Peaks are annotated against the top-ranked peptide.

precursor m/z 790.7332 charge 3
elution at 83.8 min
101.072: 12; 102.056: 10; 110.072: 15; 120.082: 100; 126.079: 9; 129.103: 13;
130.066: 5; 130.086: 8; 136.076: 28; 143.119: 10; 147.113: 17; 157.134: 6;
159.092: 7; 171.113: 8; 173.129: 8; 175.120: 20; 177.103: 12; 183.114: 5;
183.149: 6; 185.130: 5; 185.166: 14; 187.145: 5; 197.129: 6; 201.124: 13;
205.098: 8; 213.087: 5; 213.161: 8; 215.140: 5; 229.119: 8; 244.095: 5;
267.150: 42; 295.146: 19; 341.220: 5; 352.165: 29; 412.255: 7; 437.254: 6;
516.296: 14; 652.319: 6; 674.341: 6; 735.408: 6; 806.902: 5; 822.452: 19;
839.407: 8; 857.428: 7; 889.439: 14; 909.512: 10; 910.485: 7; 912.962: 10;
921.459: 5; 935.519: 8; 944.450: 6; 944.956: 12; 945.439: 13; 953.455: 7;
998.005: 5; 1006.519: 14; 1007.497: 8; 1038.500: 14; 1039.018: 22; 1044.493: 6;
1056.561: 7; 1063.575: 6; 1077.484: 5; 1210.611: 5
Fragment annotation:
m/z 120.08: F immonium
m/z 267.15: a2
m/z 352.17: b3
m/z 175.12: y1
m/z 295.15: b2
m/z 822.45: y7
m/z 110.07: H immonium
m/z 889.44: y15++
m/z 1038.50: y18++
m/z 201.12: internal LS
m/z 177.10: internal FG-CO
m/z 944.96: y16-NH3++
m/z 143.12: internal GL-CO
m/z 102.06: E immonium
m/z 173.13: internal LS-CO
m/z 171.11: internal GL
m/z 205.10: internal FG
m/z 935.52: y8
m/z 857.43: y15-CH4SO++
m/z 953.46: y16++
m/z 674.34: y11++
m/z 1063.58: y9
m/z 735.41: y6
m/z 944.45: y16-H2O++
m/z 1210.61: y10
m/z 921.46: y16-CH4SO++
m/z 183.11: internal LS-H2O
Possible peptides:
#1 FFGLQTAEEHM(+15.99)QLSFTNVVR - highly likely
Monoisotopic mass: 2369.1474 Da; Precursor error: +12.8 ppm; Share of listed intensity explained: 56%; Bonds covered: 11 of 19; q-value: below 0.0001; Taxon: Homo sapiens; Precursor neutral mass: 2369.178 Da

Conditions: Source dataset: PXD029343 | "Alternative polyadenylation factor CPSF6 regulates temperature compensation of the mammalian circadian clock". Species: Homo sapiens. The sample: strain: U-2 OS; material: cells. Proteins were digested with trypsin. Mass spectrometer: Q Exactive HF. Fragmentation method: HCD.